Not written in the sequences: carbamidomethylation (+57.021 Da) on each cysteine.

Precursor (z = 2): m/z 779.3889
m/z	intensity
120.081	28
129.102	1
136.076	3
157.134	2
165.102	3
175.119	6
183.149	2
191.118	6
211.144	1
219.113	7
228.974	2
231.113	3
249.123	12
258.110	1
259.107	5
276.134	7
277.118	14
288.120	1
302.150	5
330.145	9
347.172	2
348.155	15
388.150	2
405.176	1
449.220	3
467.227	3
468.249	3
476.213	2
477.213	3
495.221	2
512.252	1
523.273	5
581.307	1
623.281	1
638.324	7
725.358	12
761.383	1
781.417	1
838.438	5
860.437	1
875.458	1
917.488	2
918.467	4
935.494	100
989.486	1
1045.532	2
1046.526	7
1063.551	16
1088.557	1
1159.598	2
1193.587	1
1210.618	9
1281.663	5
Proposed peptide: EFAFQPLSGGSYVR 99%
PTMs: none
Elemental formula: C72H104N18O21
Explained intensity: 89%
Bonds covered: 9 of 13
Residues the ladder does not order: E1-F2, G10-V13
Peak annotations: immonium F 120.08; immonium Y 136.08; y1 175.12; internal PL-CO 183.15; internal FA-CO 191.12; internal PL 211.14; internal FA 219.11; a2 249.12; b2-H2O 259.11; internal FQ 276.13; b2 277.12; b3-H2O 330.15; internal AFQ 347.17; b3 348.16; a4 467.23; y9²⁺ 468.25; b4-H2O 477.21; b4 495.22; y10-H2O²⁺ 523.27; y5 581.31; b5 623.28; y6 638.32; y7 725.36; y8 838.44; y9-H2O 917.49; y9-NH3 918.47; y9 935.49; y10-H2O 1045.53; y10-NH3 1046.53; y10 1063.55; y11-NH3 1193.59; y11 1210.62; y12 1281.66

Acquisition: The protease used was trypsin. How were the spectra acquired? On Orbitrap Exploris 480, using HCD.